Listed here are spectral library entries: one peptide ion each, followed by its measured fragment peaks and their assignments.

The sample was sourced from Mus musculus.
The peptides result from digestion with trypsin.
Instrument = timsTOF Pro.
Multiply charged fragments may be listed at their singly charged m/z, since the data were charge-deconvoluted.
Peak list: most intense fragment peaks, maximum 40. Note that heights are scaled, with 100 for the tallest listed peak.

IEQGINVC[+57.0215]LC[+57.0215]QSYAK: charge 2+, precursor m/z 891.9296
278.1460 / 14
297.1213 / 17
299.1722 / 16 internal-QGI
357.1773 / 16
371.1836 / 18
394.1775 / 15
428.2095 / 21 b4
468.2380 / 22 y4
495.2581 / 27
596.3079 / 15 y5
610.3160 / 17
626.3492 / 14
634.2588 / 14
642.3599 / 23
651.3171 / 20
697.2794 / 20
720.3649 / 19
724.3448 / 21
754.4064 / 37 b7
756.3335 / 49 y6
761.8585 / 19 y13-18^2+
772.3651 / 32
819.3812 / 18
869.4199 / 30 y7
885.3680 / 14
893.9141 / 36
894.3768 / 27
940.5303 / 17
1029.4424 / 58 y8
1030.4647 / 19
1041.5623 / 18
1088.5188 / 14
1095.4310 / 25
1128.5037 / 26 y9
1242.5706 / 44 y10
1244.5457 / 22
1412.6755 / 27 y12
1556.7415 / 15
1781.9091 / 24
1784.8447 / 100
Est. probability: 99%

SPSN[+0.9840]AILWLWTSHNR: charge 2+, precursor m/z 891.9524
217.1338 / 13
300.1636 / 14
344.1982 / 12
372.1669 / 11
513.2482 / 11 y4
526.2557 / 7
530.2773 / 22
536.2399 / 7
571.2723 / 16 b6
614.3028 / 17 y5
643.3634 / 11
656.3599 / 7 a7
684.3518 / 8 b7
685.3632 / 14
722.3951 / 8
735.4085 / 7
756.4003 / 21 y12^2+
756.4550 / 10
772.4065 / 10
800.3811 / 18 y6
802.3719 / 11
870.4196 / 11 b8
913.4635 / 9 y7
914.4836 / 9
1030.5261 / 11
1032.7535 / 11
1058.5146 / 8
1099.5491 / 17 y8
1101.5563 / 18
1212.6307 / 13 y9
1313.7086 / 12
1395.7469 / 20
1423.7524 / 10
1541.8484 / 10
1597.7917 / 15
1638.9218 / 10
1695.8605 / 15 y14
1725.8610 / 8
1781.8264 / 100
1785.9778 / 92
Est. probability: 90%